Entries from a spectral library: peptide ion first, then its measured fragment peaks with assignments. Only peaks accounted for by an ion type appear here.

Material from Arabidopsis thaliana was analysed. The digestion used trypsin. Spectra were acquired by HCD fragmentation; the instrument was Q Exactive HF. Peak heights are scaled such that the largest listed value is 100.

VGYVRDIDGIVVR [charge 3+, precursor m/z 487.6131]
(143.118,3) "GI-CO internal"; (157.097,5) "b2"; (158.092,2) "y1-NH3"; (171.113,4) "GI internal"; (175.119,19) "y1"; (193.097,3) "GY-CO internal"
(201.123,3) "DI-CO internal"; (221.092,2) "GY internal"; (229.117,2) "DI internal"; (257.161,4) "y2-NH3"; (274.187,5) "y2"; (286.139,6) "IDG internal"
(344.145,2) "DID internal"; (373.256,13) "y3"; (399.224,2) "IDGI internal"; (521.804,4) "y9++"; (543.361,26) "y5"; (571.339,13) "y10++"
(652.870,28) "y11++"; (658.390,9) "y6"; (672.372,6) "y12-H2O++"; (681.381,100) "y12++"; (690.360,5) "b6"; (771.476,3) "y7"
(868.493,2) "y8-H2O"; (886.498,5) "y8"; (918.463,3) "b8"; (975.488,6) "b9"; (1025.577,3) "y9-NH3"; (1088.575,4) "b10"
(1187.639,2) "b11"
How sure: very high, 99%

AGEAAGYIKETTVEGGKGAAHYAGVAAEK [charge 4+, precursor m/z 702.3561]
(147.113,34) "y1"; (187.071,29) "GE internal"; (201.087,30) "EA internal"; (230.114,13) "a3"; (258.109,100) "b3"; (258.145,17) "y2-H2O"
(276.155,18) "y2"; (292.130,18) "AGY internal"; (329.146,45) "b4"; (347.193,19) "y3"; (372.190,13) "a5"; (400.181,14) "b5"
(418.230,27) "y4"; (473.244,14) "y9++"; (572.792,18) "y12++"; (574.321,38) "y6"; (645.357,53) "y7"; (665.348,13) "y14++"
(670.342,13) "y27++++"; (692.026,36) "y21+++"; (693.861,64) "y15++"; (729.716,20) "y22+++"; (749.378,26) "y16-H2O++"; (758.381,69) "y16++"
(803.082,68) "y24+++"; (807.916,33) "y17++"; (808.420,80) "y8"; (826.760,59) "y25+++"; (850.440,53) "y26+++"; (858.442,32) "y18++"
(887.434,24) "b28+++"; (908.963,33) "y19++"; (912.464,24) "y28+++"; (945.480,29) "y9"; (964.483,23) "y20-H2O++"; (973.488,54) "y20++"
(999.997,15) "b21++"; (1016.518,19) "y10"; (1037.535,39) "y21++"; (1094.070,15) "y22++"; (1144.575,31) "y12"
How sure: very high, 99%

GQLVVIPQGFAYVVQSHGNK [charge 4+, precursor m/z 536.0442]
(147.113,8) "y1"; (169.061,40) "b2-NH3"; (171.149,16) "VV-CO internal"; (177.102,20) "GF-CO internal"; (185.165,37) "LV-CO internal"; (186.087,100) "b2"
(198.123,14) "PQ-CO internal"; (199.144,23) "VV internal"; (205.097,16) "GF internal"; (207.113,10) "AY-CO internal"; (213.159,46) "LV internal"; (226.118,47) "PQ internal"
(235.108,11) "AY internal"; (261.157,8) "y2"; (276.134,17) "GFA internal"; (283.140,22) "PQG internal"; (299.172,48) "b3"; (312.228,23) "LVV internal"
(318.178,18) "y3"; (370.245,8) "a4"; (385.198,13) "y7++"; (398.240,33) "b4"; (430.209,13) "PQGF internal"; (455.236,19) "y4"
(480.282,11) "b5-NH3"; (497.308,24) "b5"; (501.244,17) "PQGFA internal"; (511.260,14) "y14+++"; (511.595,20) "y14+++ M+1"; (516.267,13) "y9++"
(542.268,38) "y5"; (610.394,9) "b6"; (652.318,11) "y6-H2O"; (653.300,20) "y6-NH3"; (653.829,13) "y12++"; (664.308,28) "PQGFAY internal"
(670.327,43) "y6"; (708.859,9) "y13-H2O++"; (709.357,9) "y13-H2O++ M+1"; (752.371,11) "y7-NH3"; (766.386,50) "y14++"; (769.395,85) "y7"
(868.463,45) "y8"; (1031.527,33) "y9"; (1102.566,25) "y10"; (1306.654,29) "y12"
How sure: very high, 99%